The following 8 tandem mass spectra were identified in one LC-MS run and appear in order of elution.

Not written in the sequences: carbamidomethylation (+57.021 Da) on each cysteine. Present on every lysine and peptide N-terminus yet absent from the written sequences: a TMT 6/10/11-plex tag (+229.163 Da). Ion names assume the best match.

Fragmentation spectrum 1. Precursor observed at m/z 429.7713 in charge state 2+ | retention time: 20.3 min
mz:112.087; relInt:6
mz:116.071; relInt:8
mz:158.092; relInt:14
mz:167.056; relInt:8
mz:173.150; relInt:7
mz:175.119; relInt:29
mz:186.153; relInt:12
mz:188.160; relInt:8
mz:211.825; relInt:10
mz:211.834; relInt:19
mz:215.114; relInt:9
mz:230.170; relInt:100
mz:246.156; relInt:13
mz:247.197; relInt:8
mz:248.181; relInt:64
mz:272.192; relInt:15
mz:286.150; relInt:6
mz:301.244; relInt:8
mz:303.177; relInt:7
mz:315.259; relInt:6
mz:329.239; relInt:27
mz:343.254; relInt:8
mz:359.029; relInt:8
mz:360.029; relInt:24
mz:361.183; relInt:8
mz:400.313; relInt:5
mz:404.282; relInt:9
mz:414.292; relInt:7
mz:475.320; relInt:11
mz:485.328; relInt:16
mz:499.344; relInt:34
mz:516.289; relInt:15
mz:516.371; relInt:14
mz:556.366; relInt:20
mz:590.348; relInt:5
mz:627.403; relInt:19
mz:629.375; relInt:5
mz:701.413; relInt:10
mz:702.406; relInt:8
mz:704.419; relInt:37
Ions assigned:
| m/z | ion |
|---|---|
| 112.087 | immonium R-NH3 |
| 158.092 | y1-NH3 |
| 175.119 | y1 |
| 215.114 | y2-NH3 |
| 230.170 | cleaved tag |
| 286.150 | y3-NH3 |
| 303.177 | y3 |
| 315.259 | a1 |
| 343.254 | b1 |
| 414.292 | b2 |
| 485.328 | b3 |
| 516.289 | y6 |
| 556.366 | b4 |
| 627.403 | b5 |
Match: IAAAAGR
P(correct): 99%
Competing matches: none found

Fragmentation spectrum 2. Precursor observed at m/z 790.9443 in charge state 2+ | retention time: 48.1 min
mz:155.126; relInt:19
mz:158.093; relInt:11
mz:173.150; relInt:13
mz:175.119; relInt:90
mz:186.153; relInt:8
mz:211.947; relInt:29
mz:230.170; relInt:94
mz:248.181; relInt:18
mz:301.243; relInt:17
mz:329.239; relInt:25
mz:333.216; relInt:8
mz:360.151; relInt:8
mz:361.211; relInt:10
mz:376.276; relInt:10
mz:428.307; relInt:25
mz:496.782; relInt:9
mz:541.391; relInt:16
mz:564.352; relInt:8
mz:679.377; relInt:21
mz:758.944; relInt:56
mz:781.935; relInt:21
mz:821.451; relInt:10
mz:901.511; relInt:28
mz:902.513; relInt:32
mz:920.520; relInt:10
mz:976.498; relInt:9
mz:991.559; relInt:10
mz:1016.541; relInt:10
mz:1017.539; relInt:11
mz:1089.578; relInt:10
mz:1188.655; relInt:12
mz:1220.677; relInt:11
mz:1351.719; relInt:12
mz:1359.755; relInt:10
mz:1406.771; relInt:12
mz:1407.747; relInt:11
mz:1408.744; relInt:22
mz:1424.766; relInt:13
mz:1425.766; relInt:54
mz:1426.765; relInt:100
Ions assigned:
| m/z | ion |
|---|---|
| 230.170 | cleaved tag |
| 301.243 | a1 |
| 329.239 | b1 |
| 376.276 | y1 |
| 428.307 | b2 |
| 541.391 | b3 |
| 758.944 | p-CH4SO++ |
| 781.935 | p-H2O++ |
| 976.498 | y6-CH4SO |
| 1089.578 | y7-CH4SO |
| 1188.655 | y8-CH4SO |
Match: VVIVEECM[Oxidation]K
P(correct): 90%
Competing matches: none found

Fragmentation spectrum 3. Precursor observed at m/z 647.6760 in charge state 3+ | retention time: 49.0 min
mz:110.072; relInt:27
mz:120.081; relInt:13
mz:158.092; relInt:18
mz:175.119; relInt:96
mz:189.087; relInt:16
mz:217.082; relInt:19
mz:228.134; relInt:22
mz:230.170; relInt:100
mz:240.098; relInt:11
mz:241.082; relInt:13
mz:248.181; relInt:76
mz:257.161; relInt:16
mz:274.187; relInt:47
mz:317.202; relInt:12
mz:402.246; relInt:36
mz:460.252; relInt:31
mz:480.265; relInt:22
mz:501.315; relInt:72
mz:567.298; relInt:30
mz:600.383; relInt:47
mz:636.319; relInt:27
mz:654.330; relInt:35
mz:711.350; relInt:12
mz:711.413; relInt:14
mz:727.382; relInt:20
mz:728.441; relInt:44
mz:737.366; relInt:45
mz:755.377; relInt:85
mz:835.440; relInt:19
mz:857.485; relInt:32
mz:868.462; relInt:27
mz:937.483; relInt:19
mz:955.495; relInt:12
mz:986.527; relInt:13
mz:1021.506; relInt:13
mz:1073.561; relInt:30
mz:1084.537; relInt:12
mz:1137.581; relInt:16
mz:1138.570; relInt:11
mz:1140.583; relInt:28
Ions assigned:
| m/z | ion |
|---|---|
| 158.092 | y1-NH3 |
| 175.119 | y1 |
| 189.087 | int(ST) |
| 217.082 | int(SE) |
| 228.134 | int(QV) |
| 230.170 | cleaved tag |
| 257.161 | y2-NH3 |
| 274.187 | y2 |
| 317.202 | b1 |
| 402.246 | y3 |
| 480.265 | b2 |
| 501.315 | y4 |
| 567.298 | b3 |
| 600.383 | y5 |
| 636.319 | b4-H2O |
| 654.330 | b4 |
| 711.413 | y6-NH3 |
| 727.382 | a5 |
| 728.441 | y6 |
| 737.366 | b5-H2O |
| 755.377 | b5 |
| 857.485 | y7 |
| 868.462 | b6 |
| 937.483 | b7-H2O |
| 955.495 | b7 |
| 986.527 | y8 |
| 1073.561 | y9 |
| 1084.537 | b8 |
Match: SYSSTLSEEQVVQVR
P(correct): 99%
Competing matches: none found

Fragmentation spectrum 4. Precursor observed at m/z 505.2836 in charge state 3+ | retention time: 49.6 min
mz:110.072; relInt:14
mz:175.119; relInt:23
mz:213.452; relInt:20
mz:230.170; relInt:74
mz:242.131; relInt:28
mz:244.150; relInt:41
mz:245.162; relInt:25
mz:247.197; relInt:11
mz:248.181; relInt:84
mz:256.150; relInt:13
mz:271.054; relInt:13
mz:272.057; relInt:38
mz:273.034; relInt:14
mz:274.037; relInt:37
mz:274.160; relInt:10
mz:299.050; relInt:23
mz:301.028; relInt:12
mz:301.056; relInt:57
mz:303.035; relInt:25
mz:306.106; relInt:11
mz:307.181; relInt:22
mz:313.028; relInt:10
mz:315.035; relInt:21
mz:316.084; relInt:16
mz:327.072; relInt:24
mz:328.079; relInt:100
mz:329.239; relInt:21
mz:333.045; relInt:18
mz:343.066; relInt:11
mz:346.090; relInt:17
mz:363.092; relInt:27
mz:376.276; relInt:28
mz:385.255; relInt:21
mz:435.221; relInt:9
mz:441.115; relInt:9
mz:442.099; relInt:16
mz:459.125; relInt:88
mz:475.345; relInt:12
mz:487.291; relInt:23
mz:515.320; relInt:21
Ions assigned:
| m/z | ion |
|---|---|
| 175.119 | y1 |
| 230.170 | cleaved tag |
| 329.239 | b1 |
| 385.255 | y3 |
| 515.320 | b2 |
Match: VWVSGNQEPLR
P(correct): 90%
Competing matches: none found

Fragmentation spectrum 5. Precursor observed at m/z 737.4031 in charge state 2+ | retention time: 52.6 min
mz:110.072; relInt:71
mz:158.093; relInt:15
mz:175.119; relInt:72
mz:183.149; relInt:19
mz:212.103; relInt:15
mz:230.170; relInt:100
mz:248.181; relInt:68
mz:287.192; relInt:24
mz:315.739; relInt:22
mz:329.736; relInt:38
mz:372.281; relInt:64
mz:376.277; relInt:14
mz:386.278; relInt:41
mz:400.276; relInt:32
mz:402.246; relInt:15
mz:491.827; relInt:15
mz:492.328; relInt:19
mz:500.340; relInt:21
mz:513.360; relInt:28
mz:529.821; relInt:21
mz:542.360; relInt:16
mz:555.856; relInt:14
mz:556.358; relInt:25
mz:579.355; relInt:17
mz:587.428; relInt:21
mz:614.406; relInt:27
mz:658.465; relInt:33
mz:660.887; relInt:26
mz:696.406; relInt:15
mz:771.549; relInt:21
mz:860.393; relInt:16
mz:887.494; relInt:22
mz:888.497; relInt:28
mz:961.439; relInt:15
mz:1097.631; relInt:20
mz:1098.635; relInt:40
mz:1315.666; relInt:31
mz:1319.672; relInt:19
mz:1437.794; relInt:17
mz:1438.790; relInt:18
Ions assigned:
| m/z | ion |
|---|---|
| 158.093 | y1-NH3 |
| 175.119 | y1 |
| 230.170 | cleaved tag |
| 287.192 | b1 |
| 372.281 | a2 |
| 400.276 | b2 |
| 513.360 | b3 |
| 614.406 | b4 |
| 860.393 | y8 |
| 961.439 | y9 |
Match: GLITPEEAAGMR
P(correct): 90%
Competing matches: none found

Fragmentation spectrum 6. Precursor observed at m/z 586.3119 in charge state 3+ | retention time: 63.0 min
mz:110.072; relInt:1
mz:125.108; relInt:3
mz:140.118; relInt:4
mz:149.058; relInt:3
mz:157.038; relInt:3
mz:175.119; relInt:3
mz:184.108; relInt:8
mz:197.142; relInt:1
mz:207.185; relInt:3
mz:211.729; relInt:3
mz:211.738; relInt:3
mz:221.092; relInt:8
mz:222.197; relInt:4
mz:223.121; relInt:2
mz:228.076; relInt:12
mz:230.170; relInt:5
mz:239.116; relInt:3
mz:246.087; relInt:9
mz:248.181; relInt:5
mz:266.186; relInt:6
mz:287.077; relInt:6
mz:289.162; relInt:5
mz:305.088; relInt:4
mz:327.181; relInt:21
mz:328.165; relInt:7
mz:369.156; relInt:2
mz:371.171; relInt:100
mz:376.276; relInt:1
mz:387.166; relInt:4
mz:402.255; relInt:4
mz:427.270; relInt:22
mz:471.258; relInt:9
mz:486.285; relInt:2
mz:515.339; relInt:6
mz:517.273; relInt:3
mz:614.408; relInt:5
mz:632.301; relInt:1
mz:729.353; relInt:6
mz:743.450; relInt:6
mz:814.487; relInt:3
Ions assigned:
| m/z | ion |
|---|---|
| 175.119 | y1 |
| 230.170 | cleaved tag |
| 289.162 | y2 |
| 387.166 | y3-NH3 |
| 402.255 | b2 |
| 515.339 | b3 |
| 517.273 | y4 |
| 614.408 | b4 |
| 632.301 | y5 |
| 729.353 | y6 |
| 743.450 | b5 |
| 814.487 | b6 |
Match: TAIVEAVDPDLDNR
P(correct): 90%
Competing matches: none found

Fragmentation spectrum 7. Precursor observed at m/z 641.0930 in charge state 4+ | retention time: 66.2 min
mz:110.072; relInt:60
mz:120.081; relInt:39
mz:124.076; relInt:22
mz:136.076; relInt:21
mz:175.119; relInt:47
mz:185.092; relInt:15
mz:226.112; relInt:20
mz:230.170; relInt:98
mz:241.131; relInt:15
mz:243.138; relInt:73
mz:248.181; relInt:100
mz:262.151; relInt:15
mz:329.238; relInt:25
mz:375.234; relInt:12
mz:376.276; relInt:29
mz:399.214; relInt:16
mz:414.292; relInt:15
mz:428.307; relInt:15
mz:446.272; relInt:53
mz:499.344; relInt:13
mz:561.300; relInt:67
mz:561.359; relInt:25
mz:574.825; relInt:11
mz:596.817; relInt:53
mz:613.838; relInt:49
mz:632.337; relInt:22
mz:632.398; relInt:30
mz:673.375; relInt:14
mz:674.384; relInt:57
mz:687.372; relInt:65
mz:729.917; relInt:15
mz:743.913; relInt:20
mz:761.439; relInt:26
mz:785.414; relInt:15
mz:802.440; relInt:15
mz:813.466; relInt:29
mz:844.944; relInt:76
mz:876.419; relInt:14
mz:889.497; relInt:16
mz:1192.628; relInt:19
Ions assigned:
| m/z | ion |
|---|---|
| 120.081 | immonium F |
| 175.119 | y1 |
| 230.170 | cleaved tag |
| 262.151 | y2 |
| 329.238 | b1 |
| 375.234 | y3 |
| 428.307 | b2 |
| 446.272 | y4 |
| 499.344 | b3 |
| 561.300 | y5 |
| 613.838 | b10++ |
| 674.384 | y6 |
| 687.372 | b11++ |
| 743.913 | b12++ |
| 785.414 | y7-NH3 |
| 802.440 | y7 |
| 813.466 | b6 |
| 844.944 | b14++ |
Match: VVAQADARGEFLSDAQLDALSR
P(correct): 99%
Competing matches: none found

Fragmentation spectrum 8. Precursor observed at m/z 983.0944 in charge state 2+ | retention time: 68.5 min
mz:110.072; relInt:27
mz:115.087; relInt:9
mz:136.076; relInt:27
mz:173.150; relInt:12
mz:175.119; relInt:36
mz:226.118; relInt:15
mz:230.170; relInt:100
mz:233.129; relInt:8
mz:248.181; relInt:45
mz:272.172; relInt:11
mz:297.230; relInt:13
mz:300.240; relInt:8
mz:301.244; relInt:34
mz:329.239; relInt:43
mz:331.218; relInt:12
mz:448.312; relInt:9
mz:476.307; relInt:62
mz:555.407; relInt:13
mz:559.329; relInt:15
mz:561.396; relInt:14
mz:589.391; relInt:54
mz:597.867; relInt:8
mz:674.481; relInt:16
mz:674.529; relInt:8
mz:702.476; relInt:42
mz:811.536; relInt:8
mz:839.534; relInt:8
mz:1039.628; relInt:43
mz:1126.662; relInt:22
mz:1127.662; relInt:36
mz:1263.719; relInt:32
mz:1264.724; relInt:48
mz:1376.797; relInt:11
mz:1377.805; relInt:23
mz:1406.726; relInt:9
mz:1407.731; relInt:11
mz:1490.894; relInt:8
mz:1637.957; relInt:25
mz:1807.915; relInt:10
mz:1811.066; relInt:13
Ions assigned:
| m/z | ion |
|---|---|
| 110.072 | immonium H |
| 175.119 | y1 |
| 230.170 | cleaved tag |
| 301.244 | a1 |
| 329.239 | b1 |
| 448.312 | a2 |
| 476.307 | b2 |
| 561.396 | a3 |
| 589.391 | b3 |
| 674.481 | a4 |
| 702.476 | b4 |
| 811.536 | a5 |
| 839.534 | b5 |
| 1039.628 | y10 |
| 1126.662 | y11 |
| 1263.719 | y12 |
| 1264.724 | y12 iso1 |
| 1376.797 | y13 |
Match: VFLLHSPAVASVQVLR
P(correct): 90%
Competing matches: none found

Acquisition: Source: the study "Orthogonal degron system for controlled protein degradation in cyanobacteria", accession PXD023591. The material is from Synechococcus elongatus PCC 7942 = FACHB-805. The study installs and optimizes an orthogonal degron system for inducible, controlled protein degradation in the cyanobacterium Synechococcus elongatus PCC 7942. Proteome-wide effects were assessed by TMT-labelled quantitative proteomics comparing uninduced cultures with cultures induced for 2 h and 4 h, three replicates each, all multiplexed in one run. Proteins were subjected to digestion with trypsin.